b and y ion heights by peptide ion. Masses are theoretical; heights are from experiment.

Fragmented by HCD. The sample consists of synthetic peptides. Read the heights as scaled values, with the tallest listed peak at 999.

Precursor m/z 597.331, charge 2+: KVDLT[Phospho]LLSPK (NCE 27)
mz=147.113 int=256 y1
mz=228.171 int=243 b2
mz=244.166 int=999 y2
mz=331.198 int=918 y3
mz=343.198 int=243 b3
mz=444.282 int=162 y4
mz=456.282 int=162 b4
mz=557.366 int=513 y5
mz=637.296 int=54 b5
mz=738.380 int=108 y6
mz=851.464 int=148 y7
mz=863.464 int=297 b7
mz=950.496 int=364 b8
mz=966.491 int=742 y8
mz=1047.549 int=94 b9
mz=1065.559 int=500 y9

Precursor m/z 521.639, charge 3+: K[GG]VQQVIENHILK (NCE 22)
mz=147.113 int=200 y1
mz=235.640 int=20 b3++
mz=260.197 int=130 y2
mz=299.669 int=180 b4++
mz=312.695 int=50 y5++
mz=342.214 int=160 b2
mz=349.203 int=340 b5++
mz=373.281 int=40 y3
mz=377.216 int=80 y6++
mz=405.745 int=150 b6++
mz=433.758 int=330 y7++
mz=470.272 int=150 b3
mz=483.293 int=100 y8++
mz=547.322 int=90 y9++
mz=595.817 int=130 b9++
mz=598.331 int=649 b4
mz=611.351 int=310 y10++
mz=624.383 int=220 y5
mz=652.359 int=250 b10++
mz=660.885 int=100 y11++
mz=697.399 int=729 b5
mz=708.902 int=400 b11++
mz=753.425 int=999 y6
mz=810.483 int=60 b6
mz=866.509 int=739 y7
mz=939.526 int=30 b7
mz=965.578 int=90 y8
mz=1093.636 int=20 y9

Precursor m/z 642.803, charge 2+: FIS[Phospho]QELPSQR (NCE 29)
mz=175.119 int=60 y1
mz=261.160 int=110 b2
mz=303.178 int=20 y2
mz=390.210 int=60 y3
mz=428.158 int=50 b3
mz=487.262 int=999 y4
mz=569.269 int=20 y9++
mz=600.346 int=370 y5
mz=685.259 int=70 b5
mz=729.389 int=250 y6
mz=798.343 int=20 b6
mz=857.448 int=110 y7
mz=1024.446 int=220 y8

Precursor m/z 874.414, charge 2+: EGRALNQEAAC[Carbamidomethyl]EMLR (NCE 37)
mz=175.119 int=999 y1
mz=288.203 int=70 y2
mz=343.172 int=250 b3
mz=419.243 int=400 y3
mz=449.723 int=100 b8++
mz=485.241 int=100 b9++
mz=527.294 int=80 b5
mz=769.395 int=80 b7
mz=779.354 int=290 y6
mz=809.893 int=799 y14++
mz=850.391 int=500 y7
mz=898.438 int=380 b8
mz=969.475 int=140 b9
mz=979.434 int=420 y8
mz=1040.512 int=360 b10
mz=1107.492 int=400 y9
mz=1221.535 int=360 y10
mz=1329.585 int=270 b12
mz=1334.619 int=130 y11
mz=1405.656 int=280 y12

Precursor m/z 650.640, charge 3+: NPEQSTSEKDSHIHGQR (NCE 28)
mz=212.103 int=306 b2
mz=341.146 int=193 b3
mz=360.199 int=97 y3
mz=417.720 int=500 y7++
mz=469.204 int=81 b4
mz=497.258 int=371 y4
mz=556.236 int=48 b5
mz=603.802 int=64 y10++
mz=610.342 int=81 y5
mz=647.318 int=81 y11++
mz=697.842 int=290 y12++
mz=727.331 int=64 b13++
mz=741.358 int=999 y13++
mz=805.388 int=773 y14++
mz=869.909 int=500 y15++
mz=918.435 int=64 y16++
mz=1116.480 int=81 b10

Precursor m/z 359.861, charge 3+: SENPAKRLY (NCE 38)
mz=182.081 int=120 y1
mz=217.082 int=140 b2
mz=290.184 int=10 y4++
mz=295.165 int=30 y2
mz=325.703 int=50 y5++
mz=331.125 int=40 b3
mz=374.229 int=579 y6++
mz=431.251 int=20 y7++
mz=451.266 int=250 y3
mz=579.361 int=649 y4
mz=650.398 int=999 y5
mz=747.451 int=659 y6

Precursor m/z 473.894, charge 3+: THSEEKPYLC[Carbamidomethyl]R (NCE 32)
mz=175.119 int=70 y1
mz=239.114 int=509 b2
mz=326.146 int=70 b3
mz=335.150 int=80 y2
mz=354.679 int=420 y5++
mz=405.193 int=30 b7++
mz=418.726 int=60 y6++
mz=448.234 int=300 y3
mz=455.188 int=80 b4
mz=483.247 int=30 y7++
mz=547.769 int=20 y8++
mz=584.231 int=90 b5
mz=591.285 int=310 y9++
mz=611.297 int=400 y4
mz=659.814 int=20 y10++
mz=708.350 int=999 y5
mz=712.326 int=30 b6
mz=836.445 int=40 y6
mz=965.487 int=40 y7